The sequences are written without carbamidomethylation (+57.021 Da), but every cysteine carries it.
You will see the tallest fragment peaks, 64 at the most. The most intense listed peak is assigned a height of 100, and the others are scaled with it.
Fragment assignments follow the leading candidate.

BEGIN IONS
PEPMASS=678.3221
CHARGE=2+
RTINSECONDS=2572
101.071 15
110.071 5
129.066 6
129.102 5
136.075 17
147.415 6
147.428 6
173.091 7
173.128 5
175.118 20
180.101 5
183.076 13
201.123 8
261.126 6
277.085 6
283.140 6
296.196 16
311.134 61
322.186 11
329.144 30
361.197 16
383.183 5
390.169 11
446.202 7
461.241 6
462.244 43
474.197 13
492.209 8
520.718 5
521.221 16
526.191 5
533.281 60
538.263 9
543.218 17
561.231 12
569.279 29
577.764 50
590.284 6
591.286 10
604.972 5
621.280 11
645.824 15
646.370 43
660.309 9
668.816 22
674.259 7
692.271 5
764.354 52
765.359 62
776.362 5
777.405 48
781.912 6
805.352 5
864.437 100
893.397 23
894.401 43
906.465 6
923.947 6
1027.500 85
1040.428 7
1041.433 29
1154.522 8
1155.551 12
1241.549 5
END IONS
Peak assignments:
  101.071 imm(Q)
  136.075 imm(Y)
  173.091 a2
  175.118 y1
  183.076 b2-H2O
  311.134 b3-H2O
  329.144 b3
  361.197 y2
  462.244 y3
  474.197 b4-H2O
  492.209 b4
  533.281 y4
  561.231 b5-H2O
  569.279 y9-H2O++
  646.370 y5
  692.271 b6-H2O
  777.405 y6
  805.352 b7-H2O
  864.437 y7
  894.401 b8
  1027.500 y8
  1155.551 y9
ID: EAQYSMLATWR (confidence 99%)
Mods: none
Calculated monoisotopic mass: 1354.6340 Da
Error: -3.2 ppm
Matched intensity: 57%
Neutral mass: 1354.630 Da

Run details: Experimental condition: run type: standard. Ions fragmented via HCD. Sample: chemically synthesised peptides.